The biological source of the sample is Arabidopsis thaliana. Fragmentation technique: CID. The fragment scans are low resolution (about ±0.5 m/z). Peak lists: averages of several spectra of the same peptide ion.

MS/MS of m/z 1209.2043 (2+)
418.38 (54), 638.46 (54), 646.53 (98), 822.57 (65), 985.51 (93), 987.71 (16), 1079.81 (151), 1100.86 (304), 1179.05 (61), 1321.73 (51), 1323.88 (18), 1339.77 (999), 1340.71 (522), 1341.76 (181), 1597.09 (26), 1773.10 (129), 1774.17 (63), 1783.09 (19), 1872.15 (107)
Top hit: [iTRAQ8plex]-LEVK[iTRAQ8plex]PGSLYALTFGASR (0.90)
Modified residues: an iTRAQ 8-plex tag on the N-terminus and an iTRAQ 8-plex tag on K4 | Share of listed intensity explained: 64% | Cleavages seen: 6 of 16 | Order taken from the database: E2-V3, P5-L8, A10-L11, T12-R17
Peak labels:
418.38 54 b1
638.46 54 y6
646.53 98 b3
822.57 65 y8
985.51 93 y9
987.71 16 ?
1079.81 151 ?
1100.86 304 ?
1179.05 61 ?
1321.73 51 y13-H2O
1323.88 18 ?
1339.77 999 y13
1340.71 522 y13+i
1341.76 181 ?
1597.09 26 ?
1773.10 129 ?
1774.17 63 ?
1783.09 19 ?
1872.15 107 ?